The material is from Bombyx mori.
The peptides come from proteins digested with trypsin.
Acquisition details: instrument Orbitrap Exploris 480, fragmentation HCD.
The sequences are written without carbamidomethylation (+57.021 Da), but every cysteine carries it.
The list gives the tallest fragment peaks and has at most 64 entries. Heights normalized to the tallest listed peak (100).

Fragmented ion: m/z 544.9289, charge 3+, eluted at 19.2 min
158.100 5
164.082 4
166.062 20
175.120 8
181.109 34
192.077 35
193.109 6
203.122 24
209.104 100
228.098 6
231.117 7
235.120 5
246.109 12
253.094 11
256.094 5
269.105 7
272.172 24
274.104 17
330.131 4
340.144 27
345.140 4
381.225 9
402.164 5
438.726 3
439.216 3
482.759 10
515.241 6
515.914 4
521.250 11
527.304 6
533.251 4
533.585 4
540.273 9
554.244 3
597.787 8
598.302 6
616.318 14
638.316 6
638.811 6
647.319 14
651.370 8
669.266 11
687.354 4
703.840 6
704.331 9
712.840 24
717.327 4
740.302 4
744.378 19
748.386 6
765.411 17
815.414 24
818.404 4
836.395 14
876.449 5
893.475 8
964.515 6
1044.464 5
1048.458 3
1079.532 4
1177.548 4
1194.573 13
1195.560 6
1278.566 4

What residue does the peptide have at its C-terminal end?
That is lysine (K).

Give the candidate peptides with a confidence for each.
AHMVDDAQNNRPHK (0.99)

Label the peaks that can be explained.
381.225 [y3]; 651.370 [y5]; 765.411 [y6]; 893.475 [y7]; 964.515 [y8]; 482.759 [y8^2+]; 1079.532 [y9]; 540.273 [y9^2+]; 1194.573 [y10]; 597.787 [y10^2+]; 647.319 [y11^2+]; 712.840 [y12^2+]; 521.250 [y13^3+]; 209.104 [b2]; 340.144 [b3]; 439.216 [b4]; 554.244 [b5]; 669.266 [b6]; 740.302 [b7]; 748.386 [y6-NH3]; 876.449 [y7-NH3]; 438.726 [y7-NH3^2+]; 1177.548 [y10-NH3]; 638.316 [y11-H2O^2+]; 638.811 [y11-NH3^2+]; 703.840 [y12-H2O^2+]; 704.331 [y12-NH3^2+]; 181.109 [a2]; 203.122 [internal MV-CO]; 231.117 [internal MV]; 235.120 [internal PH]; 269.105 [internal HM]; 330.131 [internal VDD]